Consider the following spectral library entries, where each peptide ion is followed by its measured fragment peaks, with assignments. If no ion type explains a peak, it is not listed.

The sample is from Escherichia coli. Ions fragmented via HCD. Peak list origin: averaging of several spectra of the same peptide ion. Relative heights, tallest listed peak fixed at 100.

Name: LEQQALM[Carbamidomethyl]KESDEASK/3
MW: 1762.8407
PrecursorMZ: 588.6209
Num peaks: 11
129.102 25 y1-18
130.086 9 y1-17
147.113 18 y1
215.139 100 a2
216.137 8 y2-18
234.145 24 y2
243.134 48 b2
305.182 20 y3
434.224 16 y4
765.321 16 y7
893.419 10 y8
Estimated probability: 0.95

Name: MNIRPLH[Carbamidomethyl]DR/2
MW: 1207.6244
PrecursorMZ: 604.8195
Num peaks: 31
86.097 12 imm L/I
104.053 12 imm M
110.072 4 imm H
112.087 7 imm R-17
157.109 6 y1-18
158.093 5 y1-17
175.119 100 y1
246.091 19 b2
290.145 4 y2
460.251 9 b7^2
473.765 4 y7-17^2
482.279 6 y7^2
484.228 3 y3
515.276 16 b4
517.766 10 b8^2
518.277 4 b8^2 13C
520.250 4 internal PLH[Carbamidomethyl]D
530.788 6 y8-17^2
539.302 3 y8^2
595.816 23 parent-18^2
596.309 56 parent-17^2
676.353 2 y5-18
677.340 3 y5-17
694.364 31 y5
697.416 3 a6
725.412 6 b6
833.435 5 y6-17
919.490 3 b7
946.534 5 y7-17
1034.522 51 b8
1060.563 2 y8-17
Estimated probability: 0.99